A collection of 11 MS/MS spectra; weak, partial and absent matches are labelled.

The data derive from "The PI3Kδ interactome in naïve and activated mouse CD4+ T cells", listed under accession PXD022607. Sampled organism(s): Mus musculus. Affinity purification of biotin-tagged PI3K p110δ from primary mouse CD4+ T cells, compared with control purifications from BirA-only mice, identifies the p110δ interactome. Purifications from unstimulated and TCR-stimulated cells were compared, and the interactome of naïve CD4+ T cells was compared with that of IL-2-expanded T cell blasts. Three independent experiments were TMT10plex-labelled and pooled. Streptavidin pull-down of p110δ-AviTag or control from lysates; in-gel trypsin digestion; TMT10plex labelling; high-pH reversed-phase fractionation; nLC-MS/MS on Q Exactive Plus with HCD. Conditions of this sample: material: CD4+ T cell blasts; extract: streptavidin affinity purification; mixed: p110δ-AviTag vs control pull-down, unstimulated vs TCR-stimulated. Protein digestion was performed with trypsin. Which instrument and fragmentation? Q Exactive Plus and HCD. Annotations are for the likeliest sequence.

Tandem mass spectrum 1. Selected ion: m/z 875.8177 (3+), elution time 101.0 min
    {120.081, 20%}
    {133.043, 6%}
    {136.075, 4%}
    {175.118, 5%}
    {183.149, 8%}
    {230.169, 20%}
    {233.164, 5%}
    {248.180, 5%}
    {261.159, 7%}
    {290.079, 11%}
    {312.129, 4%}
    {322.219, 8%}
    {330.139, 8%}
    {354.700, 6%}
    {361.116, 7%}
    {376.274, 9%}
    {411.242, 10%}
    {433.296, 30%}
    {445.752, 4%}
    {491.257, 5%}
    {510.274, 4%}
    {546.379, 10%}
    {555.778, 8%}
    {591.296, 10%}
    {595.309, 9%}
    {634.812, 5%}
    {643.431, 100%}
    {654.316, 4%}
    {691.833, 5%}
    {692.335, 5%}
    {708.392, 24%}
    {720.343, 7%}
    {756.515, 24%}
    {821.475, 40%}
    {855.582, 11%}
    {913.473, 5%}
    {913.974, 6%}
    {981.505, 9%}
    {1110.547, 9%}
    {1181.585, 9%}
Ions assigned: {"643.431": "y4+", "821.475": "b5+", "433.296": "y2+", "708.392": "b4+", "756.515": "y5+", "120.081": "imm(F)", "230.169": "cleaved tag", "290.079": "internal-C(cam)E", "855.582": "y6+", "546.379": "y3+", "376.274": "y1+", "1110.547": "b7+", "1181.585": "b8+", "981.505": "b6+", "595.309": "b3+", "322.219": "y4++", "361.116": "internal-C(cam)EA", "261.159": "internal-FL", "133.043": "imm(C(cam))", "233.164": "internal-FL-CO"}
Best match: (tmt)-FM(ox)ALIC(cam)EASGGGAFLVLPLGK(tmt)
Estimated probability: 0.99
Explained intensity: 75%

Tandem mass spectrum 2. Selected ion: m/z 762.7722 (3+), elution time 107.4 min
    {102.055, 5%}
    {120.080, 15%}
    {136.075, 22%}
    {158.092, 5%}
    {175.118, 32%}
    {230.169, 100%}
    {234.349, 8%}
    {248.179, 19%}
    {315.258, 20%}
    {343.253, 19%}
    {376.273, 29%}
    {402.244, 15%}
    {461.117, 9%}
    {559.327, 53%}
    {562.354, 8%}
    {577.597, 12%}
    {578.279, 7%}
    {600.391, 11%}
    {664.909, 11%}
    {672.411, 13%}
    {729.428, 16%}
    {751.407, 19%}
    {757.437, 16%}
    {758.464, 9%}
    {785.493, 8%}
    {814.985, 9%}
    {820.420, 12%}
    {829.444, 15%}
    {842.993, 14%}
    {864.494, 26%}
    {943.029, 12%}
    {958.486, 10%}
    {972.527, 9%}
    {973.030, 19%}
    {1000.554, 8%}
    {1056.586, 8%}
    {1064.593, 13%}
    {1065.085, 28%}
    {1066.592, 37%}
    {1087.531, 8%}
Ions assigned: {"230.169": "cleaved tag", "559.327": "b3+", "175.118": "y1+", "864.494": "y14++", "315.258": "a1+", "343.253": "b1+", "751.407": "y12++", "973.030": "y16++ isotope", "729.428": "b9++", "829.444": "y8+", "402.244": "y3+", "842.993": "b12++", "672.411": "b4+", "943.029": "b14++", "664.909": "b8++", "600.391": "b7++", "958.486": "y9+", "972.527": "y16++", "1087.531": "y10+", "1056.586": "b16++", "785.493": "b5+", "158.092": "y1-NH3+", "102.055": "imm(E)"}
Best match: (tmt)-ITDIIGK(tmt)EEGLGAENLR
Estimated probability: 0.99
Explained intensity: 63%

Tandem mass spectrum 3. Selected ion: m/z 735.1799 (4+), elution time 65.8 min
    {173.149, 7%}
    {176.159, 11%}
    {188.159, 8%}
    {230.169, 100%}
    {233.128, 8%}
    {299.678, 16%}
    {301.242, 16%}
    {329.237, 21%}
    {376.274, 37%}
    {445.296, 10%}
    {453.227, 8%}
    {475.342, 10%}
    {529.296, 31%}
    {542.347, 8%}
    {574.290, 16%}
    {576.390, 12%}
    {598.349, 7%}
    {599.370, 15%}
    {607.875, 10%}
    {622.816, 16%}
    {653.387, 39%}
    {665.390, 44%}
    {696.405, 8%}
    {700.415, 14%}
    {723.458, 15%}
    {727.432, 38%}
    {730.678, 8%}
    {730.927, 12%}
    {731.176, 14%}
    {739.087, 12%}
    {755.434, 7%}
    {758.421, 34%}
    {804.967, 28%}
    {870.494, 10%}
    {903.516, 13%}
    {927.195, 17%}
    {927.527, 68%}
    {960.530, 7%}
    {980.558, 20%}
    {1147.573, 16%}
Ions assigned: {"230.169": "cleaved tag", "665.390": "b9++", "653.387": "b13+++", "727.432": "y13+++", "376.274": "y1+", "758.421": "b6+", "804.967": "y10++", "329.237": "b1+", "980.558": "y6+", "301.242": "a1+", "723.458": "y4+", "731.176": "p-NH3++++ isotope", "739.087": "b15+++", "576.390": "y3+", "730.927": "p-NH3++++", "445.296": "a3+", "475.342": "y2+", "607.875": "b8++", "870.494": "y18+++", "730.678": "p-H2O++++", "755.434": "y9++"}
Best match: (tmt)-VSGLGDK(tmt)VDVGK(tmt)DQEFTVK(tmt)
Estimated probability: 0.99
Explained intensity: 63%

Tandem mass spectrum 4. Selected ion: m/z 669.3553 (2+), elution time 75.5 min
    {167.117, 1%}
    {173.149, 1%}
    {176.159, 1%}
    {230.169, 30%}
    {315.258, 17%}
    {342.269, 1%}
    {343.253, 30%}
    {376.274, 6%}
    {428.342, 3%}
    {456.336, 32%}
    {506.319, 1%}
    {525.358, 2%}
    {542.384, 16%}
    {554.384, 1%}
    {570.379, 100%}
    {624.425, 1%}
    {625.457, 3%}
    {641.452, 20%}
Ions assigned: {"230.169": "cleaved tag"}
Best match: (tmt)-APFDLFENR
Estimated probability: 0.60

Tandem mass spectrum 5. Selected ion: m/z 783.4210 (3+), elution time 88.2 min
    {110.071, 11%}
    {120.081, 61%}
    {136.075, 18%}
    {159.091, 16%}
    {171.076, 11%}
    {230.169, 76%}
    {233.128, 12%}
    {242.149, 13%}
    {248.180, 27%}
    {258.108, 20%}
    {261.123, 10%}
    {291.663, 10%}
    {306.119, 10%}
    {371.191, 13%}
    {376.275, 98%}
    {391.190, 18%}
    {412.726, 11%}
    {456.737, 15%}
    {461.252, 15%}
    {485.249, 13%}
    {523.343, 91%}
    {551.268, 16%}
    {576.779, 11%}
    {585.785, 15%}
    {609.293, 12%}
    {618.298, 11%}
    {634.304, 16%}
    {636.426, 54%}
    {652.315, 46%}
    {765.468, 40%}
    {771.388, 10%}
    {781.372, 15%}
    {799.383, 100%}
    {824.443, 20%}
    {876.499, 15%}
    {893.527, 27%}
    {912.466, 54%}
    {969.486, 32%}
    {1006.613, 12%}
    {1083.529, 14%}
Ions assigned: {"799.383": "b5+", "376.275": "y1+", "523.343": "y2+", "230.169": "cleaved tag", "120.081": "imm(F)", "636.426": "y3+", "912.466": "b6+", "652.315": "b4+", "765.468": "y4+", "969.486": "b7+", "893.527": "y5+", "258.108": "internal-QE", "551.268": "b3+", "634.304": "b4-H2O+", "781.372": "b5-H2O+", "876.499": "y5-NH3+", "1083.529": "b8+", "371.191": "internal-IQE", "242.149": "internal-IQ", "1006.613": "y6+", "771.388": "a5+"}
Best match: (tmt)-M(ox)SSTFIGNSTAIQELFK(tmt)
Estimated probability: 0.99
Explained intensity: 76%

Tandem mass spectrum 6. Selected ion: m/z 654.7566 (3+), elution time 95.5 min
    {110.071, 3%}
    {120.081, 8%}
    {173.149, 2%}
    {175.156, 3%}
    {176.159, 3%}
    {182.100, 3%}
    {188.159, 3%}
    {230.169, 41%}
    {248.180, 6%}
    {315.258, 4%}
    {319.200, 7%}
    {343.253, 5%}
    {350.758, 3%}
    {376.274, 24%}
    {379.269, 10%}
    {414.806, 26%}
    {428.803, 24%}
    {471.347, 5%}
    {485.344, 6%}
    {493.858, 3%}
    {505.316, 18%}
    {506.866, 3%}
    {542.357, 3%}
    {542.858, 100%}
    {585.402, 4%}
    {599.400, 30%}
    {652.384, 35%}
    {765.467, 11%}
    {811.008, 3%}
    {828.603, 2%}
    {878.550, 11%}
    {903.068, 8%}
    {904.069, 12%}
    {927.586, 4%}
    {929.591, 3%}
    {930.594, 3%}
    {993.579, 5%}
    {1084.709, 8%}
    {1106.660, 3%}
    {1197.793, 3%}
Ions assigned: {"542.858": "b6++", "230.169": "cleaved tag", "652.384": "y3+", "599.400": "b7++", "376.274": "y1+", "428.803": "b4++", "505.316": "y2+", "878.550": "y5+", "765.467": "y4+", "379.269": "b3++", "120.081": "imm(F)", "1084.709": "b6+", "485.344": "b5++", "343.253": "b1+", "993.579": "y6+", "315.258": "a1+", "350.758": "b2++", "1197.793": "b7+", "1106.660": "y7+"}
Best match: (tmt)-LK(tmt)GVIDLIFEK(tmt)
Estimated probability: 0.99
Explained intensity: 76%

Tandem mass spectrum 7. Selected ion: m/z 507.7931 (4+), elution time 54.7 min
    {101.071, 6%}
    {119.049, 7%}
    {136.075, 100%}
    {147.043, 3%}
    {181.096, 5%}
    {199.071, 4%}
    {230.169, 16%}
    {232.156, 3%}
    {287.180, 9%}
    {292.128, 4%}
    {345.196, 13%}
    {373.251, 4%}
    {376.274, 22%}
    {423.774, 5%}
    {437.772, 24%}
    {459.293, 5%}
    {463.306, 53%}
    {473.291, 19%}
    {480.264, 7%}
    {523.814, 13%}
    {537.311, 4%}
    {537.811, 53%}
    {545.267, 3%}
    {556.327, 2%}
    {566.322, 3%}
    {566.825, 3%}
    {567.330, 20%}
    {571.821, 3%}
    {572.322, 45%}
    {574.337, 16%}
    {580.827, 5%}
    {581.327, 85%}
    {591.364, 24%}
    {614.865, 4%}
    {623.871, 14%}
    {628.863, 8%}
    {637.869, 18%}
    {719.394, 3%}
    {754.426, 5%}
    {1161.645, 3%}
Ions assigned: {"136.075": "imm(Y)", "581.327": "b7++", "463.306": "y2+", "537.811": "b6++", "572.322": "b7-H2O++", "437.772": "b4++", "591.364": "y3+", "376.274": "y1+", "473.291": "b5++", "637.869": "b8++", "230.169": "cleaved tag", "574.337": "y3-NH3+", "287.180": "y3-H2O++", "628.863": "b8-H2O++", "101.071": "imm(Q)", "754.426": "y4+", "292.128": "internal-YQ", "373.251": "b3++", "232.156": "y2++", "1161.645": "b7+", "719.394": "b9++"}
Best match: (tmt)-SK(tmt)AEAESLYQSK(tmt)
Estimated probability: 0.99
Explained intensity: 81%

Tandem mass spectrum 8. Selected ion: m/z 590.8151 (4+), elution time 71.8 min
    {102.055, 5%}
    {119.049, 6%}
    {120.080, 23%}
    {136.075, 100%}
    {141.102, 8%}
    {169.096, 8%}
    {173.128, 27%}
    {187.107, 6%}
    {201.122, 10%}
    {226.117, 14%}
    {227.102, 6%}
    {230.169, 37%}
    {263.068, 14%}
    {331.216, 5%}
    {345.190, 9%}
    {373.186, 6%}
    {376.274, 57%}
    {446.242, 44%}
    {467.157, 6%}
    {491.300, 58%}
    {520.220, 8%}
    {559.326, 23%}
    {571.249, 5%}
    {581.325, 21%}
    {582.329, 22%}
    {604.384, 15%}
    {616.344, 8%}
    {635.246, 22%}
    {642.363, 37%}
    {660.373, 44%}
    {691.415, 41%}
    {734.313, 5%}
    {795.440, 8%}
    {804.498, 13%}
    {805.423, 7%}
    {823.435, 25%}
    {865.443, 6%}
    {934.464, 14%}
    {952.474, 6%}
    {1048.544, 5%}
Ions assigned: {"136.075": "imm(Y)", "491.300": "y2+", "376.274": "y1+", "446.242": "b2+", "660.373": "b4+", "691.415": "y4+", "230.169": "cleaved tag", "642.363": "b4-H2O+", "173.128": "internal-IS-CO", "823.435": "b5+", "559.326": "b3+", "120.080": "imm(F)", "635.246": "internal-PAGFM(ox)D", "604.384": "y3+", "263.068": "internal-M(ox)D", "226.117": "internal-PAG", "804.498": "y5+", "201.122": "internal-IS", "795.440": "a5+", "169.096": "internal-PA", "520.220": "internal-PAGFM(ox)", "141.102": "internal-PA-CO", "805.423": "b5-H2O+", "373.186": "internal-PAGF", "467.157": "internal-GFM(ox)D", "331.216": "b1+", "1048.544": "b8+"}
Best match: (tmt)-TDITYPAGFM(ox)DVISIDK(tmt)
Estimated probability: 0.99
Explained intensity: 85%

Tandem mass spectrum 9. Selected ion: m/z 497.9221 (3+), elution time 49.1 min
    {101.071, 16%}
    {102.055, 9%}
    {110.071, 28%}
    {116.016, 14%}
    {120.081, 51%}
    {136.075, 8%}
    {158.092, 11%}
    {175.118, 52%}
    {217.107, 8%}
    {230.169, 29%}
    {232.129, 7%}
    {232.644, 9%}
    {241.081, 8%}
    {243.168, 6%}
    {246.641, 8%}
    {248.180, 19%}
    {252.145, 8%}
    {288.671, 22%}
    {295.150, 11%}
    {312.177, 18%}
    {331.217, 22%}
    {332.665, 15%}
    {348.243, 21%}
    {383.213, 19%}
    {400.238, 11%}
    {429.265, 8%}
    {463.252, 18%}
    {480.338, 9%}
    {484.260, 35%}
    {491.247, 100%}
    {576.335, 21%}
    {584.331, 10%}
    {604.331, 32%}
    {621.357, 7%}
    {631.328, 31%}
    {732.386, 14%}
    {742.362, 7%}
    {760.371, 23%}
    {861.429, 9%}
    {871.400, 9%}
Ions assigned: {"491.247": "b2+", "175.118": "y1+", "120.081": "imm(F)", "484.260": "y4+", "604.331": "b3+", "631.328": "y5+", "230.169": "cleaved tag", "110.071": "imm(H)", "760.371": "y6+", "331.217": "b1+", "576.335": "a3+", "383.213": "y3+", "312.177": "y2+", "463.252": "a2+", "101.071": "imm(Q)", "732.386": "b4+", "158.092": "y1-NH3+", "295.150": "y2-NH3+", "861.429": "b5+", "871.400": "y7-NH3+", "102.055": "imm(E)", "742.362": "y6-H2O+"}
Best match: (tmt)-TC(cam)IQEFTAHR
Estimated probability: 0.99
Explained intensity: 74%

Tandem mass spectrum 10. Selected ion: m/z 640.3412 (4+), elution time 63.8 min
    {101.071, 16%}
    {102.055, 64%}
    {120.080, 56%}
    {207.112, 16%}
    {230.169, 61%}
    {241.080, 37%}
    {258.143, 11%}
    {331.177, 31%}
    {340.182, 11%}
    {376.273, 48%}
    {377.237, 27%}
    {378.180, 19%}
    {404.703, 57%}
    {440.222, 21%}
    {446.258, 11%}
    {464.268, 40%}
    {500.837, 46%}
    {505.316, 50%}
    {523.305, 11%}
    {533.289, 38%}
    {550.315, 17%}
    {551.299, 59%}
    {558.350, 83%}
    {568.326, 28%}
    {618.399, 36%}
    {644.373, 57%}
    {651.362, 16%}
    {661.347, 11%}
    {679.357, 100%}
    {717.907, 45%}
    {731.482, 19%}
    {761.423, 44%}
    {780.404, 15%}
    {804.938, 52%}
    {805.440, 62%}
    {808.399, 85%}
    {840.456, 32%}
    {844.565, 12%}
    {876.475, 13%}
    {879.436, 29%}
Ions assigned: {"679.357": "b4+", "808.399": "b5+", "558.350": "y7++", "102.055": "imm(E)", "805.440": "y12++ isotope", "230.169": "cleaved tag", "551.299": "b3+", "644.373": "y9++", "120.080": "imm(F)", "804.938": "y12++", "505.316": "y2+", "376.273": "y1+", "500.837": "y6++", "717.907": "y10++", "761.423": "y11++", "464.268": "b2+", "533.289": "b3-H2O+", "618.399": "y3+", "840.456": "y13++", "879.436": "b6+", "377.237": "b1+", "731.482": "y4+", "651.362": "a4+", "101.071": "imm(Q)", "780.404": "a5+", "844.565": "y5+", "446.258": "b2-H2O+", "661.347": "b4-H2O+", "523.305": "a3+"}
Best match: (tmt)-FSSQEAASSFGDDRLLIEK(tmt)
Estimated probability: 0.99
Explained intensity: 82%

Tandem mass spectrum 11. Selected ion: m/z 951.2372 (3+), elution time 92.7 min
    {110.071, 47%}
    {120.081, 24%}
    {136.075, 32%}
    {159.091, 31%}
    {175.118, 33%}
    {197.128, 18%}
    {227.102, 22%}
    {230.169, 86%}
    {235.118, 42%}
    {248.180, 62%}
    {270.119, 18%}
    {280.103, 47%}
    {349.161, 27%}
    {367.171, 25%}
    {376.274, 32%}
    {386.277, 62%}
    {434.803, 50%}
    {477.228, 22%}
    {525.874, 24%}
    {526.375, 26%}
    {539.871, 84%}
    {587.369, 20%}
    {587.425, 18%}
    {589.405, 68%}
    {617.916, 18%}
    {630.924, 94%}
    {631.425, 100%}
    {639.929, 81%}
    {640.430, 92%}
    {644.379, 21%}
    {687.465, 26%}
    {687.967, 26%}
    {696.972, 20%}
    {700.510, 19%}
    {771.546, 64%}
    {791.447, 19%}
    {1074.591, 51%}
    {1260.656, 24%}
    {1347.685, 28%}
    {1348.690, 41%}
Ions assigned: {"631.425": "b8-H2O++ isotope", "630.924": "b8-H2O++", "640.430": "b8++ isotope", "230.169": "cleaved tag", "539.871": "b6++", "639.929": "b8++", "589.405": "b7++", "771.546": "b3+", "386.277": "b3++", "1074.591": "y9+", "434.803": "b4++", "1348.690": "y12+ isotope", "175.118": "y1+", "136.075": "imm(Y)", "1347.685": "y12+", "687.967": "b9-H2O++ isotope", "687.465": "b9-H2O++", "1260.656": "y11+", "227.102": "internal-EP", "700.510": "b2+", "587.425": "b1+"}
Best match: (tmt)-K(tmt)LAPPLVTLLSGEPEVQYVALR
Estimated probability: 0.99
Explained intensity: 67%